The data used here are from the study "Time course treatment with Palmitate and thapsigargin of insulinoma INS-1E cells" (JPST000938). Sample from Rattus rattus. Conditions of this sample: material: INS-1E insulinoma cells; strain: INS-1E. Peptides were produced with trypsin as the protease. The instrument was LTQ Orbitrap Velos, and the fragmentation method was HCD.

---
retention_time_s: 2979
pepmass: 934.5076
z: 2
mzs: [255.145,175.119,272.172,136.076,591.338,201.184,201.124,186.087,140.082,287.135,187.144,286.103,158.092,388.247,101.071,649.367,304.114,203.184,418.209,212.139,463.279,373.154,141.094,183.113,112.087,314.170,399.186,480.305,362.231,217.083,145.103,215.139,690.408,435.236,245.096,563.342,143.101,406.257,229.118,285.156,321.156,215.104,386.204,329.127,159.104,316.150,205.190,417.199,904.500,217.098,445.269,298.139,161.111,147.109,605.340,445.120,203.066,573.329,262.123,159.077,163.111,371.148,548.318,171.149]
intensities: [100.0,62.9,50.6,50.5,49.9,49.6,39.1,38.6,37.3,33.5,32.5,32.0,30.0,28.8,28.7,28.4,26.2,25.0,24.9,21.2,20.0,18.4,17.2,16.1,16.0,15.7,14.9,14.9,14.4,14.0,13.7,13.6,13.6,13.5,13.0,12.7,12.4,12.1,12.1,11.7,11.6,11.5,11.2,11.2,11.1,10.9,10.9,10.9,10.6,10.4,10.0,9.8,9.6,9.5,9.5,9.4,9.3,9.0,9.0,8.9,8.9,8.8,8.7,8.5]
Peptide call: (itraq8)-TGQVVDISDTIYPR (prob. 99%)
Modified residues: an iTRAQ 8-plex tag on the N-terminus | Elemental formula: C75[13C]7H134N21[15N]O27 | Precursor mass error: +0.7 ppm | Explained intensity: 51% | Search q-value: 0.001 | Precursor neutral mass: 1867.001 Da | Order taken from the database: V5-D6, I7-D9
Ion assignments: 255.145 y2-NH3, 175.119 y1, 272.172 y2, 136.076 Y immonium, 591.338 b3, 286.103 internal-SDT-H2O, 158.092 y1-NH3, 101.071 Q immonium, 649.367 y5, 304.114 internal-SDT, 418.209 y3-NH3, 463.279 b2, 112.087 R-NH3 immonium, 314.170 internal-VVD, 690.408 b4, 435.236 y3, 563.342 a3, 406.257 b1, 285.156 internal-GQV, 316.150 internal-DIS, 417.199 internal-ISDT, 904.500 b6, 445.269 b2-H2O, 298.139 internal-DIS-H2O, 573.329 b3-H2O, 548.318 y4